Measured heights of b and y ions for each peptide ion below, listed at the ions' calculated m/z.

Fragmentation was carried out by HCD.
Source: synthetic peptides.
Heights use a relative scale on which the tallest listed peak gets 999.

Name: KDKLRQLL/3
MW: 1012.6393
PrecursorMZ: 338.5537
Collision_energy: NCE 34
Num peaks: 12
132.102 999 y1
244.129 193 b2
245.186 64 y2
265.176 64 y4++
321.208 483 b5++
372.224 32 b3
385.238 290 b6++
441.780 129 b7++
443.279 161 y7++
529.346 226 y4
642.430 258 y5
769.468 64 b6

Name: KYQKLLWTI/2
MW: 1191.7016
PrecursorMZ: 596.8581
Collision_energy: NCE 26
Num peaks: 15
132.102 133 y1
233.150 999 y2
292.166 133 b2
419.229 266 y3
420.224 266 b3
480.787 333 b7++
531.311 799 b8++
548.319 133 b4
661.403 200 b5
773.492 133 y6
774.487 533 b6
901.551 266 y7
960.567 733 b7
1061.614 133 b8
1064.614 533 y8

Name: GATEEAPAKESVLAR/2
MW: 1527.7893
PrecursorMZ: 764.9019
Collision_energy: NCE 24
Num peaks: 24
175.119 40 y1
230.114 20 b3
246.156 20 y2
359.156 20 b4
359.240 20 y3
485.788 90 y9++
488.199 130 b5
521.306 250 y10++
545.341 90 y5
559.236 240 b6
585.828 140 y11++
650.349 140 y12++
674.383 100 y6
700.873 260 y13++
727.326 20 b8
736.391 50 y14++
802.478 60 y7
873.515 20 y8
970.568 999 y9
984.463 50 b10
1041.605 290 y10
1170.648 110 y11
1299.690 20 y12
1354.685 20 b14

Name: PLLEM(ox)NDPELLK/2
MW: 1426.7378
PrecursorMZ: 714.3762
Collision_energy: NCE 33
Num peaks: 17
147.113 350 y1
211.144 589 b2
260.197 280 y2
324.228 120 b3
373.281 110 y3
453.271 190 b4
599.376 599 y5
609.308 30 y10++
714.403 999 y6
828.446 80 y7
829.376 280 b7
975.482 110 y8
1055.471 150 b9
1104.524 130 y9
1168.555 80 b10
1217.608 160 y10
1330.692 40 y11

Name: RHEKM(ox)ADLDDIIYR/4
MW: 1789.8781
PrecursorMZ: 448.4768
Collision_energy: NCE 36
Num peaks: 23
175.119 380 y1
226.137 40 y3++
276.156 10 b4++
294.167 120 b2
295.473 40 b7+++
338.182 729 y2
349.674 30 b5++
385.192 80 b6++
423.210 140 b3
442.706 290 b7++
451.266 999 y3
485.242 70 b12+++
499.248 70 b8++
551.305 100 b4
556.761 90 b9++
564.350 100 y4
614.275 140 b10++
679.377 80 y5
698.340 30 b5
769.377 20 b6
794.404 20 y6
884.404 30 b7
1227.542 10 b10

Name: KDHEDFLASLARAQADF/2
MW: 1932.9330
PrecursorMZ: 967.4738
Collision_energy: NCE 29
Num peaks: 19
381.188 182 b3
510.231 182 b4
625.258 272 b5
707.347 91 y6
772.326 182 b6
778.384 182 y7
791.902 272 b14++
827.421 272 b15++
845.913 818 y15++
884.934 999 b16++
885.410 636 b7
891.468 182 y8
903.426 272 y16++
956.447 182 b8
978.500 363 y9
1049.537 545 y10
1162.621 272 y11
1309.690 272 y12
1424.717 182 y13

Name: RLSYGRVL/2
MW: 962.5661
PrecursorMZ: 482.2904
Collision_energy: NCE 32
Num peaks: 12
132.102 250 y1
231.170 140 y2
270.192 70 b2
357.224 130 b3
367.209 999 b6++
416.743 170 b7++
444.293 50 y4
520.288 210 b4
577.309 230 b5
607.356 110 y5
694.388 639 y6
807.472 480 y7

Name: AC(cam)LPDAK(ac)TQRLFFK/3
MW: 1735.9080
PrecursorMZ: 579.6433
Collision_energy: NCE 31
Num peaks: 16
147.113 40 y1
232.075 320 b2
294.181 80 y2
345.159 30 b3
441.250 20 y3
555.327 20 y8++
590.846 180 y9++
648.359 70 y10++
696.885 999 y11++
710.435 20 y5
753.427 300 y12++
838.493 20 y6
939.541 70 y7
1109.647 30 y8
1180.684 30 y9
1295.711 40 y10

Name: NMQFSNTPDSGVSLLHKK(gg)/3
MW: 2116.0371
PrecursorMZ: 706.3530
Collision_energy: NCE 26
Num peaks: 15
246.091 180 b2
261.156 90 y1
374.149 280 b3
389.251 40 y2
521.218 100 b4
526.310 30 y3
639.394 130 y4
647.859 290 y11++
698.383 160 y12++
755.405 160 y13++
798.921 649 y14++
839.510 70 y6
872.455 999 y15++
936.484 569 y16++
1294.711 80 y11

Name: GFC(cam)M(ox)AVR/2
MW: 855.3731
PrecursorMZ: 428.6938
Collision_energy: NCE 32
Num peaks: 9
175.119 543 y1
205.097 217 b2
274.187 217 y2
326.649 391 y5++
345.224 673 y3
365.128 87 b3
400.183 65 y6++
492.260 478 y4
652.291 999 y5